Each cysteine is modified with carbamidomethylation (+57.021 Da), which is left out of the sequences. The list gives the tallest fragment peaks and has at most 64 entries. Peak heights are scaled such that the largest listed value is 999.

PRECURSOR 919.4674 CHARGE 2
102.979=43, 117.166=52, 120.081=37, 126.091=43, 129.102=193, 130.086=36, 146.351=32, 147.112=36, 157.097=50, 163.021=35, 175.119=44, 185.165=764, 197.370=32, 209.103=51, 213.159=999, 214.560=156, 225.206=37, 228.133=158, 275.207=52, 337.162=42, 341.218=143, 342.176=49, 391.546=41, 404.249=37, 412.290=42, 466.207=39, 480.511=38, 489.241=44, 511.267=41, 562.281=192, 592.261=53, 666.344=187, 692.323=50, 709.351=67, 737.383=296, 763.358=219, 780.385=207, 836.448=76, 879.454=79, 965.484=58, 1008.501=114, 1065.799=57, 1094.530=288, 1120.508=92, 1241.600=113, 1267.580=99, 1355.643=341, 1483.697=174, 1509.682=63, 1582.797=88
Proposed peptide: unassigned

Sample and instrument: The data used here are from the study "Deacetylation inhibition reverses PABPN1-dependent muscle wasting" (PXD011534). Species: Mus musculus. Experimental condition: genotype: PABPN1 knockdown (shRNA); extract: acetyl-lysine peptide enrichment. The digesting enzyme was trypsin. Instrument: Q Exactive.